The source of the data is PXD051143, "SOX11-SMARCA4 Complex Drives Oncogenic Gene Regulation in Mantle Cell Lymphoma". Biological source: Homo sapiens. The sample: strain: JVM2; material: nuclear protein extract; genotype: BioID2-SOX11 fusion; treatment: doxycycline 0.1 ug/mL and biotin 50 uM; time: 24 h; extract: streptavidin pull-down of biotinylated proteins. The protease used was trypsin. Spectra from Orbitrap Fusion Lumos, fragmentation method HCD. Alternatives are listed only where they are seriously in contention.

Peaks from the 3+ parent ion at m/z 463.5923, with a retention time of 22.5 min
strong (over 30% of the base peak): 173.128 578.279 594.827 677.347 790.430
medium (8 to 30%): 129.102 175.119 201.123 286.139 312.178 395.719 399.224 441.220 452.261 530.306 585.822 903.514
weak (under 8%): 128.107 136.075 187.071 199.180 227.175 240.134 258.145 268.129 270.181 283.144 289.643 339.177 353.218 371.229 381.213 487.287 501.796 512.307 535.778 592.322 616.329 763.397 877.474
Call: TVEGVLIVHEHR, 99%
Modified residues: none | Chemical formula: C61H101N19O18 | Explained intensity: 86% | Backbone bonds with an ion: 10 of 11 | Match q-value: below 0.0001 | Neutral mass: 1387.755 Da | Residues the ladder does not order: T1-V2
Labelled peaks: a2 (173.13), y5 (677.35), y10++ (594.83), y4 (578.28), y6 (790.43), b2 (201.12), y7 (903.51), y10-H2O++ (585.82), internal-VEG (286.14), y7++ (452.26), y9++ (530.31), y2 (312.18), y1 (175.12), internal-EGVL (399.22), y3 (441.22), y6++ (395.72), internal-EG (187.07), internal-GVL (270.18), y5++ (339.18), y4++ (289.64), y8++ (501.80), internal-VEG-H2O (268.13), internal-LI-CO (199.18), internal-LI (227.18)